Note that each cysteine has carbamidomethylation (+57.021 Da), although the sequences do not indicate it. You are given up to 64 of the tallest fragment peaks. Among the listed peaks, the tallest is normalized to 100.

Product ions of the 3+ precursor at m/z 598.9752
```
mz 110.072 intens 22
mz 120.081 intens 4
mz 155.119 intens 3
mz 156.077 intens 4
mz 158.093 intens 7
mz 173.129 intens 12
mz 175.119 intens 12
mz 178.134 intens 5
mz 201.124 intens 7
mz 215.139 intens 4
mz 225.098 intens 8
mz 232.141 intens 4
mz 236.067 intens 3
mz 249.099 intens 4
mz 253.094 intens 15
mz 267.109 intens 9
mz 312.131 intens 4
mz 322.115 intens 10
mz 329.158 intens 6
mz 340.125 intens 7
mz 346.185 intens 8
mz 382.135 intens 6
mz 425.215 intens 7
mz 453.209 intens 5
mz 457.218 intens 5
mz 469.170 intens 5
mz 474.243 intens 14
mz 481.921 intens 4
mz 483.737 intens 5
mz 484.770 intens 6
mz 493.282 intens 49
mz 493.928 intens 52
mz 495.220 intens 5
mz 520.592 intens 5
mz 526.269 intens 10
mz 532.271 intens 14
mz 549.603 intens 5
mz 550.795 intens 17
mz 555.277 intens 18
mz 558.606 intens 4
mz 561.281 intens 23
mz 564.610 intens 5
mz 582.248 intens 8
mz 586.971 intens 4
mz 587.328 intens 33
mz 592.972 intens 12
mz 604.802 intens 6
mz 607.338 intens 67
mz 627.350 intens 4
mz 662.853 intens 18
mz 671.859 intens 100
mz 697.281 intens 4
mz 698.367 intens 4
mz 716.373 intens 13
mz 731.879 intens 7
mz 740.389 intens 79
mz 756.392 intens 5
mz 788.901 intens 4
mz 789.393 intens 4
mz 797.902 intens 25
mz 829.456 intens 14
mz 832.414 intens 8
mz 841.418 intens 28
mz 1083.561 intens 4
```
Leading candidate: LSDHEIDRLELQNGR
Confidence: confident
Also possible: n/a
Modified residues: none
Theoretical neutral mass: 1793.9020 Da
Precursor mass error: +1.0 ppm
Share of listed intensity explained: 89%
Taxon: Homo sapiens
Observed mass: 1793.904 Da
Interpreted peaks: {"110.072": "imm. H", "158.093": "y1-NH3", "173.129": "a2", "175.119": "y1", "201.124": "b2", "225.098": "int DH-CO", "232.141": "y2", "249.099": "int HE-H2O", "253.094": "int DH", "267.109": "int HE", "322.115": "int SDH-H2O", "329.158": "y3-NH3", "340.125": "int SDH", "346.185": "y3", "382.135": "int DHE", "425.215": "a4", "453.209": "b4", "457.218": "y4-NH3", "469.170": "int SDHE", "474.243": "y4", "483.737": "b8^2", "484.770": "y8-NH3^2", "493.282": "y8^2", "493.928": "y12^3", "495.220": "int DHEI", "532.271": "y13^3", "550.795": "y9^2", "561.281": "y14^3", "582.248": "b5", "587.328": "y5", "592.972": "parent-H2O^3", "604.802": "b10^2", "607.338": "y10^2", "662.853": "y11-H2O^2", "671.859": "y11^2", "716.373": "y6", "731.879": "y12-NH3^2", "740.389": "y12^2", "788.901": "y13-H2O^2", "789.393": "y13-NH3^2", "797.902": "y13^2", "829.456": "y7", "832.414": "y14-H2O^2", "841.418": "y14^2", "1083.561": "y9-NH3"}

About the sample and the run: Organism: Homo sapiens. The peptide ions were fragmented by HCD.